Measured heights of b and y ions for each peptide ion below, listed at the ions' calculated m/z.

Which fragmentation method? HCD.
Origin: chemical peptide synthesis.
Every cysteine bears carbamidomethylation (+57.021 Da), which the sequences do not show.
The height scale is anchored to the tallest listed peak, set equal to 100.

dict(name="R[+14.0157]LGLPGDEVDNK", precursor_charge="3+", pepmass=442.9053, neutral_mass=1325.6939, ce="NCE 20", mz=[454.314,437.201,776.342,475.251,341.230,604.294,719.321,261.156,376.183,608.388,723.415,873.395,852.457,276.187,304.698,362.211,426.732,360.164,476.267], intensity=[100,92,19,15,11,11,10,9,9,8,8,7,6,3,3,3,3,2,2], label=["b_4","y_8²⁺","y_7","y_4","b_3","y_5","y_6","y_2","y_3","b_6","b_7","y_8","b_8","b_5²⁺","b_6²⁺","b_7²⁺","b_8²⁺","y_6²⁺","b_9²⁺"])

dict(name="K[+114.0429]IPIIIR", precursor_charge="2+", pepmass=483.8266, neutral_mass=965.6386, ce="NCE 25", mz=[611.424,356.229,306.216,401.287,724.508,175.119,288.203], intensity=[100,26,2,2,2,1,1], label=["y_5","b_2","y_5²⁺","y_3","y_6","y_1","y_2"])

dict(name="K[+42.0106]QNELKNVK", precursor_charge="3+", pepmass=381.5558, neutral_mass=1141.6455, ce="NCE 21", mz=[301.205,422.748,542.257,486.777,299.171,488.319,360.224,147.113,449.243,498.777,413.214,655.341,246.181,392.222,783.436,601.403,244.663,897.479,271.632,365.727], intensity=[100,83,68,49,34,33,31,30,21,17,15,13,9,9,9,8,7,7,2,2], label=["y_5²⁺","y_7²⁺","b_4","y_8²⁺","b_2","y_4","y_3","y_1","b_7²⁺","b_8²⁺","b_3","b_5","y_2","b_6²⁺","b_6","y_5","y_4²⁺","b_7","b_4²⁺","y_6²⁺"])

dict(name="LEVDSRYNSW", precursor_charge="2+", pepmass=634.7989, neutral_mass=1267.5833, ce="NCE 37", mz=[812.369,243.134,1026.464,927.396,205.097,1155.506,292.129,977.469,700.362,725.337], intensity=[100,74,74,51,41,25,21,9,5,5], label=["y_6","b_2","y_8","y_7","y_1","y_9","y_2","b_8","b_6","y_5"])

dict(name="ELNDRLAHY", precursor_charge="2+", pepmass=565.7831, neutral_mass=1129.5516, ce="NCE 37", mz=[812.426,319.140,888.432,628.305,182.081,741.389,475.246,659.362,774.389,949.485,390.177,501.262,1001.516,243.134,330.185,503.261], intensity=[100,54,48,33,28,23,13,13,11,11,9,8,8,6,3,3], label=["b_7","y_2","y_7","b_5","y_1","b_6","b_8²⁺","y_5","y_6","b_8","y_3","y_8²⁺","y_8","b_2","y_5²⁺","y_4"])

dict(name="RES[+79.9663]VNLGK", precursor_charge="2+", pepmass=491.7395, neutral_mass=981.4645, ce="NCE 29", mz=[204.134,666.261,147.113,836.366,779.345,317.218,286.151,530.330,431.261,333.634], intensity=[100,84,66,48,36,34,23,20,15,6], label=["y_2","b_5","y_1","b_7","b_6","y_3","b_2","y_5","y_4","b_5²⁺"])